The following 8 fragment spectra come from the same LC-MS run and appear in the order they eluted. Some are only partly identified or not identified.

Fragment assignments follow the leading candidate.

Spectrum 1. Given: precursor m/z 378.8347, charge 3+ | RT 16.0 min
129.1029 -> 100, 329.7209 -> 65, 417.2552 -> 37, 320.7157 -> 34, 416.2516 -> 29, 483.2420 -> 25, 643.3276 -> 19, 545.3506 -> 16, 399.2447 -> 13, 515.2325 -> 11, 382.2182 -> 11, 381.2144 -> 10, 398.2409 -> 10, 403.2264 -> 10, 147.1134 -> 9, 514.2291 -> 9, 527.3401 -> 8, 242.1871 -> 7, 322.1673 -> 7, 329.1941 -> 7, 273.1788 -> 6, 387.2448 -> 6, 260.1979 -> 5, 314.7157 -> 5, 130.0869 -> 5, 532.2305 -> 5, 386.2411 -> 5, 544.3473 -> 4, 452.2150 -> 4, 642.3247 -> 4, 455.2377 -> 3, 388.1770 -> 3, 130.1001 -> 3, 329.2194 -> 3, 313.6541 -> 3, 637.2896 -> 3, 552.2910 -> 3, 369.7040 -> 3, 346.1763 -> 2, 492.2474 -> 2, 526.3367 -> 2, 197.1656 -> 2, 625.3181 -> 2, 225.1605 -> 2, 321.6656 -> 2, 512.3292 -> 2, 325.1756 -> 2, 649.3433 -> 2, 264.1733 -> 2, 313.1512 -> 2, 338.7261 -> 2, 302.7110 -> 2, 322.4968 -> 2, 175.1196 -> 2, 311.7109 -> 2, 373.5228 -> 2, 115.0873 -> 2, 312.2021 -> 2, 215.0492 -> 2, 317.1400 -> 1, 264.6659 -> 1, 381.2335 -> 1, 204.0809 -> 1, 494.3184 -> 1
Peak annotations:
y1 +R 175.1196
y3 +PG 329.1941
y8++ 452.2150
y9++ +C(+57.02) 532.2305
b3 +AC(+57.02)R 388.1770
y5-H3PO4 455.2377
y6-H3PO4 552.2910
y7-H3PO4 649.3433
y7-H3PO4++ 325.1756
y8-H3PO4++ 403.2264
y9-H3PO4++ 483.2420
a2 204.0809
precursor-H3PO4+++ 346.1763
Sequence: AC(+57.02)RPPGS(+79.97)PGR
Confidence: 90%
Modified residues: carbamidomethylation on C2 and phosphorylation on S7 | Formula: C42H72N17O16PS | Error: +1.9 ppm | Matched intensity: 12% | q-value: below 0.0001

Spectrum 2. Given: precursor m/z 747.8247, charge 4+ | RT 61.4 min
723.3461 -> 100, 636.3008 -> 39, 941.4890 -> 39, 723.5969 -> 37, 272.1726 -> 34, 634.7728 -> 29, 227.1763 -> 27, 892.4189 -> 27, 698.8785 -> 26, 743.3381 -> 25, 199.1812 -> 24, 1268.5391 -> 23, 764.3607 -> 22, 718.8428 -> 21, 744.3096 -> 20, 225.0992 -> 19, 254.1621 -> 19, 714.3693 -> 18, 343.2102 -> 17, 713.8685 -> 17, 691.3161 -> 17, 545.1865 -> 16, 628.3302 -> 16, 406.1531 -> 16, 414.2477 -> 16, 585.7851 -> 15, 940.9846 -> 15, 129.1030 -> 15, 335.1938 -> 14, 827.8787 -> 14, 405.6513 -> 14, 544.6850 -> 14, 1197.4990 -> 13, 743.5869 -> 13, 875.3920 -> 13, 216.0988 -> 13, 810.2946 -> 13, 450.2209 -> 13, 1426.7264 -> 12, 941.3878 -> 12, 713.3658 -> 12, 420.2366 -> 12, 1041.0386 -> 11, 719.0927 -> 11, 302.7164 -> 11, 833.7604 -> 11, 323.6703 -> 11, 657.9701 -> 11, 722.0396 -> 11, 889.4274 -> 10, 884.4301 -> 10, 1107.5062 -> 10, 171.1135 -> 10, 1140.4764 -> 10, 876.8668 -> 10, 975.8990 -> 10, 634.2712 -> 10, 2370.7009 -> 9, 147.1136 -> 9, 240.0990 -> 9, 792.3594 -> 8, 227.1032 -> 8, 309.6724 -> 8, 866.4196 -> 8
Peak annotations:
y1 +K 147.1136
y3 +TS 335.1938
y4 +D 450.2209
y5 +W 636.3008
y6 +Q 764.3607
y7 +Q 892.4189
y9 +SQ 1107.5062
b2 +RP 254.1621
b6 744.3096
b15++ 876.8668
b16++ +E 941.3878
y1-H2O 129.1030
y7-NH3 875.3920
b4-H3PO4 420.2366
b6-H3PO4++ 323.6703
b14-H3PO4++ 792.3594
b15-H3PO4++ 827.8787
b17-H2O++ 975.8990
Sequence: RPPS(+79.97)PEPSTKVS(+79.97)EEAESQQQWDTSK
Confidence: 40%
Other possibilities: RPPS(+79.97)PEPS(+79.97)TKVSEEAESQQQWDTSK, 35%; RPPS(+79.97)PEPST(+79.97)KVSEEAESQQQWDTSK, 25%
The doubt is over which residue is modified.

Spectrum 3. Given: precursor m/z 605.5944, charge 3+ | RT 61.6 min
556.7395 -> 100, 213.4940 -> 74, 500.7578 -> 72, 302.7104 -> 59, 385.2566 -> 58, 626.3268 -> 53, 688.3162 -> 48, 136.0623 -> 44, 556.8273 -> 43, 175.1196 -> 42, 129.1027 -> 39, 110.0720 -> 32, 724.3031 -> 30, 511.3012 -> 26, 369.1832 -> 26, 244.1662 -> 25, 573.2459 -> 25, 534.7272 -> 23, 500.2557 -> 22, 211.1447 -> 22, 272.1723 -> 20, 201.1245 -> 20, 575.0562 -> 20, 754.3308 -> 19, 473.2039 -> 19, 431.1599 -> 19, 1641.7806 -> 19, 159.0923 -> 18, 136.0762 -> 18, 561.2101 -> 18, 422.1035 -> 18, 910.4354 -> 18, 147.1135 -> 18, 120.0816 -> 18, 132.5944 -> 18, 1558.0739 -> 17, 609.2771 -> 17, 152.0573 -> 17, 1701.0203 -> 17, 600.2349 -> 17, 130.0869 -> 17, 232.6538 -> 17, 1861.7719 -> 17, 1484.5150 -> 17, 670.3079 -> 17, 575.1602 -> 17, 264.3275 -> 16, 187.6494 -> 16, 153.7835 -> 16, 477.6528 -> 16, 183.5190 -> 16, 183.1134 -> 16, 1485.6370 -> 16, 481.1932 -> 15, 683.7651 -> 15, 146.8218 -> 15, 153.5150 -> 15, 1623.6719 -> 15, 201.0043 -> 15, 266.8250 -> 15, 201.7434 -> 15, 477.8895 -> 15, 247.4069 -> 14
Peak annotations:
y1 +R 175.1196
y3 +PL 385.2566
y5 +GS(+79.97) 609.2771
y6 +D 724.3031
b2 +LP 211.1447
b7 688.3162
y5-H3PO4 511.3012
y6-H3PO4 626.3268
b7-H2O 670.3079
Sequence: LPSSSSEMGSQDGS(+79.97)PLR
Confidence: 90%
Modified residues: phosphorylation on S14 | Formula: C69H116N21O32PS | Error: +3.3 ppm | Matched intensity: 20% | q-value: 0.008

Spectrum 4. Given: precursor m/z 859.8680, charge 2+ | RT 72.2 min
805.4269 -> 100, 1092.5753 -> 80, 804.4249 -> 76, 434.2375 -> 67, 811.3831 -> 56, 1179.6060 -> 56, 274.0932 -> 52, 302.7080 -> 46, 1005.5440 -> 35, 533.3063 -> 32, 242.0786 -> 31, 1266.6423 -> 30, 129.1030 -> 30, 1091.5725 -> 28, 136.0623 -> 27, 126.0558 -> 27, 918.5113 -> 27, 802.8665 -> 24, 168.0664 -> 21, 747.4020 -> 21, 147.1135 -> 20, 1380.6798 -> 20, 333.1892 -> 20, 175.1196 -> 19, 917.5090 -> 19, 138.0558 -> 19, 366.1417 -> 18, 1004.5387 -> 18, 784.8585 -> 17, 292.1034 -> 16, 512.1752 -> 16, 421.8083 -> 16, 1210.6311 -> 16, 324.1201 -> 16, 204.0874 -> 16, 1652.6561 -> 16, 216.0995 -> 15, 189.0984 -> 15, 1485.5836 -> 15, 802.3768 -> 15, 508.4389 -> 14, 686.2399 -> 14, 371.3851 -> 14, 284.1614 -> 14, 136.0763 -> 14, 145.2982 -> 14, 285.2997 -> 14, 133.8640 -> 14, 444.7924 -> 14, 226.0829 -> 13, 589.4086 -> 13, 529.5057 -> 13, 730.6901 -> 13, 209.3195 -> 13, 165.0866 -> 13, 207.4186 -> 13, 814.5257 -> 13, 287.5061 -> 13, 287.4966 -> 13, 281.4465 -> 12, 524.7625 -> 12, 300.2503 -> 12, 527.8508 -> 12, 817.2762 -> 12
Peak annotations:
y1 +R 175.1196
y3 +GT 333.1892
y4 +T 434.2375
y5 +V 533.3063
y7 +DV 747.4020
y8 +G 804.4249
y9 +L 917.5090
y10 +S 1004.5387
y11 +S 1091.5725
b3-H3PO4 242.0786
Sequence: S(+79.97)GDNSSSSLGDVVTGTR
Confidence: 35%
Other possibilities: SGDNSS(+79.97)SSLGDVVTGTR, 30%; SGDNS(+79.97)SSSLGDVVTGTR, 30%
The doubt is over which residue is modified.

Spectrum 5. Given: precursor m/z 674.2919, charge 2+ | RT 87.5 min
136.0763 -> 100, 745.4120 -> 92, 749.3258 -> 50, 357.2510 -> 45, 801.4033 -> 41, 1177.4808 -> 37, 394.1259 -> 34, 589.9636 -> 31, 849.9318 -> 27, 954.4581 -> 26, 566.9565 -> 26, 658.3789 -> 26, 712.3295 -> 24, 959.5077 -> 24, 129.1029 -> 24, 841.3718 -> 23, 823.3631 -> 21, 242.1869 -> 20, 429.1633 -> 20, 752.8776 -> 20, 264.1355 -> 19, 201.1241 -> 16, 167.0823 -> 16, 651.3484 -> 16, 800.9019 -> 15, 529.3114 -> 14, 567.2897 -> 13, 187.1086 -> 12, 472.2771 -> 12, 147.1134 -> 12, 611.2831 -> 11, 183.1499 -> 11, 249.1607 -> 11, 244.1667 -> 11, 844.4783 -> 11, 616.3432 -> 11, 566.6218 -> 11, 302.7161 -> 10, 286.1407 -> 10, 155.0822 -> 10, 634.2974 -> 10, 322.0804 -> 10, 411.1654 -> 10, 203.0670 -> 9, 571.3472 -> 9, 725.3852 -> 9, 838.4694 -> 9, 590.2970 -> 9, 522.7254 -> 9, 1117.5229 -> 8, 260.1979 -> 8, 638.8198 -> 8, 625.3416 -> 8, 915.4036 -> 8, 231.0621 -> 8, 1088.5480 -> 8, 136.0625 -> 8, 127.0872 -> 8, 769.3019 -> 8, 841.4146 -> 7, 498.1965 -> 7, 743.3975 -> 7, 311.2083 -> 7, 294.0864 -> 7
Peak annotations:
y1 +K 147.1134
y2 +P 244.1667
y3 +S(+79.97) 411.1654
y4 +S 498.1965
y5 +I 611.2831
y6 +T 712.3295
y7 +E 841.3718
y8 +L 954.4581
y9 +Y 1117.5229
b2 +DD 231.0621
b3 +Y 394.1259
y1-H2O 129.1029
y7-H3PO4 743.3975
y7-H2O 823.3631
a2 203.0670
imm(Y) 136.0763
Sequence: DDYLETISS(+79.97)PK
Confidence: 98%
Modified residues: phosphorylation on S9 | Formula: C55H87N12O25P | Error: +3.7 ppm | Matched intensity: 29% | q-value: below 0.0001

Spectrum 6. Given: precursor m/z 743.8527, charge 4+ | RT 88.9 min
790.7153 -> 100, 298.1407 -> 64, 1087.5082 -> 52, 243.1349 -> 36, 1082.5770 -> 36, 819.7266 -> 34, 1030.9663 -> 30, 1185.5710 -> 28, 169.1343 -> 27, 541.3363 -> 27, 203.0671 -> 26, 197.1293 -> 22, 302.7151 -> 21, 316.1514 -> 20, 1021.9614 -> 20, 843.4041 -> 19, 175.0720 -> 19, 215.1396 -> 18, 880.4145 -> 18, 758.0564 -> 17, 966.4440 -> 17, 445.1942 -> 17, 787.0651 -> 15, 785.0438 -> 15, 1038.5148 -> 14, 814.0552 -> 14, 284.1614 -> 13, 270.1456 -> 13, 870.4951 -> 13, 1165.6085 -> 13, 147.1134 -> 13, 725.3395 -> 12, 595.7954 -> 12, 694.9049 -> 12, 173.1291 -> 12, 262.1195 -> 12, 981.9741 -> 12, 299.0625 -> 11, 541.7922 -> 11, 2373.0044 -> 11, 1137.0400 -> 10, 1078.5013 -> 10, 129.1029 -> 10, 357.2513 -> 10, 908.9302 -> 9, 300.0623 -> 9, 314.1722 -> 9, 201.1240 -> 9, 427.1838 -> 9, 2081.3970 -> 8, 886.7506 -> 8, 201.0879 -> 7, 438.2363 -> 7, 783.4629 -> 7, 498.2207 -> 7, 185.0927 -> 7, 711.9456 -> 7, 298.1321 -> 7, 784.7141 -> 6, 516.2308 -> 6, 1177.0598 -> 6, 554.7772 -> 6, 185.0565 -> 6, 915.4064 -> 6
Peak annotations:
y1 +K 147.1134
y3 +PL 357.2513
y5 +PS 541.3363
y7 +LE 783.4629
y8 +S 870.4951
y10 +PD 1082.5770
y10++ 541.7922
y16++ 908.9302
y17++ +D 966.4440
y18++ +E 1030.9663
y19++ +L 1087.5082
y19+++ 725.3395
y20++ +V 1137.0400
y21++ +P 1185.5710
y21+++ 790.7153
y22+++ +S 819.7266
y23+++ +A 843.4041
b2 +DS 203.0671
b3 +L 316.1514
b4 +E 445.1942
b5 +A 516.2308
y1-H2O 129.1029
y11-H3PO4 1165.6085
y18-H3PO4++ 981.9741
y18-H2O++ 1021.9614
y19-H3PO4++ 1038.5148
y19-H2O++ 1078.5013
y21-NH3++ 1177.0598
b2-H2O 185.0565
b3-H2O 298.1407
b4-H2O 427.1838
b5-H2O 498.2207
a2 175.0720
internal PV-CO 169.1343
internal SL-CO 173.1291
internal SP 185.0927
internal PV 197.1293
internal EA 201.0879
internal SL 201.1240
internal LE-CO 215.1396
internal LE 243.1349
internal SPV 284.1614
internal LEA 314.1722
Sequence: DSLEASPVLEDNSSHKT(+79.97)PDSLEPSPLK
Confidence: 75%
Other possibilities: DSLEASPVLEDNSS(+79.97)HKTPDSLEPSPLK, 10%; DSLEASPVLEDNS(+79.97)SHKTPDSLEPSPLK, 10%
The doubt is over which residue is modified.

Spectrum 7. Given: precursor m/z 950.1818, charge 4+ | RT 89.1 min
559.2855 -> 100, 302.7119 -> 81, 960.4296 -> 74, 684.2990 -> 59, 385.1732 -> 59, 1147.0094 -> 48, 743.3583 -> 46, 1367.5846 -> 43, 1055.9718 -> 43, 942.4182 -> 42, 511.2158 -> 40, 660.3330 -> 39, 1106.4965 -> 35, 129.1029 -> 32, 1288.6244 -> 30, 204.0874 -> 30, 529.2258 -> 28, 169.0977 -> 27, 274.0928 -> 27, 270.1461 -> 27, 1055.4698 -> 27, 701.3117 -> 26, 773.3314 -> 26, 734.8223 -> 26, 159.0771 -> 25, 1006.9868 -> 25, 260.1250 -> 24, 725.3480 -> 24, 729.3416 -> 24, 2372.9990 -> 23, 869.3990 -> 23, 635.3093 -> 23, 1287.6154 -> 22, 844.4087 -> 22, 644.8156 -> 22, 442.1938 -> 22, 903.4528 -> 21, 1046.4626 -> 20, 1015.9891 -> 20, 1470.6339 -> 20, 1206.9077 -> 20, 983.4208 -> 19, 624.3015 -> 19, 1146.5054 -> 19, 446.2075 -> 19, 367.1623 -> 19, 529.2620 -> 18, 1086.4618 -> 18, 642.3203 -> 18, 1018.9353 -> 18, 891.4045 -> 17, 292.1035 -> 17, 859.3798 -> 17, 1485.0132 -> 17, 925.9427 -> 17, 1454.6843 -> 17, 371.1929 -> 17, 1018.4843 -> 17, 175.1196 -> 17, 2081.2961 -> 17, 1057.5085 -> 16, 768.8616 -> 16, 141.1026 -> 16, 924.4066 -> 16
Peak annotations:
y1 +R 175.1196
y5 559.2855
y6 +T 660.3330
y9 +GSV 903.4528
y10 +D 1018.4843
y13 +PAT(+79.97) 1367.5846
y13++ 684.2990
y14++ +T 734.8223
y21++ 1055.4698
b2 +SA 159.0771
b3 +T 260.1250
b6 +PAT 529.2620
b8 +DG 701.3117
b10 +SA 859.3798
b11 +T 960.4296
y6-H2O 642.3203
y13-H3PO4++ 635.3093
y21-H2O++ 1046.4626
y23-NH3++ 1147.0094
b11-H2O 942.4182
b17-H2O 1470.6339
internal PA-CO 141.1026
internal PA 169.0977
internal ATP 270.1461
internal TPAT 371.1929
internal PATD 385.1732
internal PATDG 442.1938
internal PATDGS 529.2258
y21++ iso1 1055.9718
Sequence: SATPATDGSATPATDGSVTPATDGSITPAT(+79.97)DGSVTPATDR
Confidence: 90%
Modified residues: phosphorylation on T30 | Formula: C151H246N43O69P | Error: +4.8 ppm | Matched intensity: 52% | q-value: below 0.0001

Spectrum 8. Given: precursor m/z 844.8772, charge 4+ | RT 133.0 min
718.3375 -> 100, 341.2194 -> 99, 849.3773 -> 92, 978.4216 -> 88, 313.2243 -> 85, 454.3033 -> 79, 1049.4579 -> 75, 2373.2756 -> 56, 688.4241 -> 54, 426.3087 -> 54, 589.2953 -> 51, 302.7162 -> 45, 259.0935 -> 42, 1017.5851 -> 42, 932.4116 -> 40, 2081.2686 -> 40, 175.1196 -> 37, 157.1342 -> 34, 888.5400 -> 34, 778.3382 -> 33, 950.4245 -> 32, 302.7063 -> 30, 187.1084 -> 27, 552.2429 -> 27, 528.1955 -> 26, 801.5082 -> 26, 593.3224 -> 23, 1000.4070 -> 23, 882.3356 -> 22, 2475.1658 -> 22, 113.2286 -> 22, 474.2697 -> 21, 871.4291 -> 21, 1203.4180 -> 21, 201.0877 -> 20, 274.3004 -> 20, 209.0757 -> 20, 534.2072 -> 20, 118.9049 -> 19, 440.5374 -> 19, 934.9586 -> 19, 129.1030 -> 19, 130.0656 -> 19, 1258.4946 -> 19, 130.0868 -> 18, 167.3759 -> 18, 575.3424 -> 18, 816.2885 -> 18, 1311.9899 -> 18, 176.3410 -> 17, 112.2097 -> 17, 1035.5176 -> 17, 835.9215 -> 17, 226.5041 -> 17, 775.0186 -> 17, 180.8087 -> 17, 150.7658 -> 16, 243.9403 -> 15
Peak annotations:
y1 +R 175.1196
y4 +EAV 474.2697
y5 +D 589.2953
y6 +E 718.3375
y7 +M 849.3773
y8 +E 978.4216
y9 +A 1049.4579
b4 341.2194
b5 +L 454.3033
y10-NH3++ 552.2429
a4 313.2243
a5 426.3087
Sequence: LGGLLPPGGEGGPEATVVS(+79.97)DEDEAAEMEDEAVR
Confidence: 50%
Other possibilities: LGGLLPPGGEGGPEAT(+79.97)VVSDEDEAAEMEDEAVR, 35%
The doubt is over which residue is modified.

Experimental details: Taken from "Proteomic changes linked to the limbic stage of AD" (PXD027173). organism=Homo sapiens. Conditions of this sample: material: brain tissue, perirhinal cortex; clinical group: Alzheimer's disease (Braak stage III-IV); extract: Fe(III)-IMAC phosphopeptide enrichment. The enzyme used for digestion was trypsin. Measured on Q Exactive HF (HCD).